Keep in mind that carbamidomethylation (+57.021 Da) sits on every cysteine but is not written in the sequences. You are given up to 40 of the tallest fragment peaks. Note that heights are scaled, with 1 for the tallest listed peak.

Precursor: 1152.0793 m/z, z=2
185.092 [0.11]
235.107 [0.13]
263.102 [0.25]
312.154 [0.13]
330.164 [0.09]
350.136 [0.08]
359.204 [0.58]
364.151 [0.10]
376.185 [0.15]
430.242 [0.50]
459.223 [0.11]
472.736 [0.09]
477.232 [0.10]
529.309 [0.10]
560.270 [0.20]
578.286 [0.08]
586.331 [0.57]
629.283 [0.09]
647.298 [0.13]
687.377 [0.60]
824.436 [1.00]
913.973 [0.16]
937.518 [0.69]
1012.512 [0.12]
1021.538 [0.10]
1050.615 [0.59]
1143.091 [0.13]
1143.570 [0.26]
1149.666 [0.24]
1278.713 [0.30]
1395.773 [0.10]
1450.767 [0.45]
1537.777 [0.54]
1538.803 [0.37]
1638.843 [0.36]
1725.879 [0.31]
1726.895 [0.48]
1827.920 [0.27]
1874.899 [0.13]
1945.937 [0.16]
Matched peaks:
359.20 y3+
430.24 y4+
529.31 y5+
586.33 y6+
687.38 y7+
824.44 y8+
937.52 y9+
1050.62 y10+
1149.67 y11+
1278.71 y12+
1450.77 y14+
1537.78 y15+
1638.84 y16+
1725.88 y17+
913.97 y18++
263.10 b2+
376.19 b3+
477.23 b4+
578.29 b5+
459.22 b4-H2O+
560.27 b5-H2O+
647.30 b6-H2O+
1012.51 b20-H2O++
235.11 a2+
1143.57 precursor-NH3++
185.09 int. PS
312.15 int. DLT-H2O
330.16 int. DLT
1726.90 y17+ M+1
Assignment: FDLTTSTSGDEVILHTGVAPSR
Match confidence: firm, 99%
Modifications: none
Theoretical neutral mass: 2302.1441 Da
Mass error: -0.0 ppm
Observed mass: 2302.144 Da

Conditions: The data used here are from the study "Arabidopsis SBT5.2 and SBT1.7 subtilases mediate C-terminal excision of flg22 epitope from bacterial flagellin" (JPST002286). Sample details: organism: Arabidopsis thaliana; strain: Columbia; material: native 2D gel piece of submerged culture medium; genotype: wild type; medium: B5 liquid medium with 1% sucrose; extract: in-gel Lys-C/trypsin digest. The proteins underwent trypsin digestion. The measurements used Q Exactive as the mass spectrometer and HCD for fragmentation.